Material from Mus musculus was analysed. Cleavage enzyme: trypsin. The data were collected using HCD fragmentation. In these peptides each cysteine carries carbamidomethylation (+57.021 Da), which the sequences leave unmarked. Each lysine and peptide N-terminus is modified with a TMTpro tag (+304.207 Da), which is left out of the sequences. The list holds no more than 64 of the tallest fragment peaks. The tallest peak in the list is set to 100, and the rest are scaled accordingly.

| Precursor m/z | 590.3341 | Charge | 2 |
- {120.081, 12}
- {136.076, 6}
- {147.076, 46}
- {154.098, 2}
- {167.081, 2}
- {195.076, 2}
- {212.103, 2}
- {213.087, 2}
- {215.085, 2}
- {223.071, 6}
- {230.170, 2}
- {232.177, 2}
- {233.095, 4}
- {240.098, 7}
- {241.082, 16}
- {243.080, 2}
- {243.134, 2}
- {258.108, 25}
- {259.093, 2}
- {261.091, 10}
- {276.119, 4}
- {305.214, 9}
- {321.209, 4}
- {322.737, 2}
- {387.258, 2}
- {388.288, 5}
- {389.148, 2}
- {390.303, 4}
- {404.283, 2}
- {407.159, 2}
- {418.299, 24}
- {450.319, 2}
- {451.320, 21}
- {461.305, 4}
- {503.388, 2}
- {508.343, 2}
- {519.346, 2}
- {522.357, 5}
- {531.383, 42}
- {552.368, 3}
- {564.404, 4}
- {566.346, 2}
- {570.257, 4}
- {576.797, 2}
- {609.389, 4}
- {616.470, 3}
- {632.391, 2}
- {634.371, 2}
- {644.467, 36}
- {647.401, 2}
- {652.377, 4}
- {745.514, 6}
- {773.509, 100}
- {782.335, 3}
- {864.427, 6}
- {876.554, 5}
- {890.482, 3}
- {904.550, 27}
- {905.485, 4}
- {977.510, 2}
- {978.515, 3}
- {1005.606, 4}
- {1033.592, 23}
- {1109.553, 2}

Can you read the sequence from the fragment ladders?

A neutral mass of 1178.654 Da follows from the precursor at m/z 590.3341 with charge 2+.

y ladder from the C-terminus, baseline water + proton = 19.018:
y1 147.076: +128.058 = Q
y2 276.119: +129.043 = E
y3 407.159: +131.040 = M
The gap from the last y ion to the whole peptide (MH+) is 772.50, which corresponds to a stretch that the mass alone does not identify

b series read N-terminus first; origin at a proton (1.007):
b1 418.299: +417.292 = L/I with the terminal +304.21
b2 531.383: +113.084 = L/I
b3 644.467: +113.084 = L/I
b4 773.509: +129.042 = E
b5 904.550: +131.041 = M
b6 1033.592: +129.042 = E
MH+ minus water minus the last b ion: 128.06 = Q

Peptide: LLIEMEQ | calculated mass: 1178.654 Da. Telling L from I takes more than these masses.

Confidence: 99%
Fragment annotation:
773.509	b4
147.076	y1
531.383	b2
644.467	b3
904.550	b5
258.108	y2-H2O
418.299	b1
1033.592	b6
261.091	int. EM
305.214	whole tag
745.514	a4
876.554	a5
233.095	int. EM-CO
276.119	y2
390.303	a1
616.470	a3
243.134	int. IE
407.159	y3
503.388	a2
389.148	y3-H2O
259.093	y2-NH3
243.080	int. EM-H2O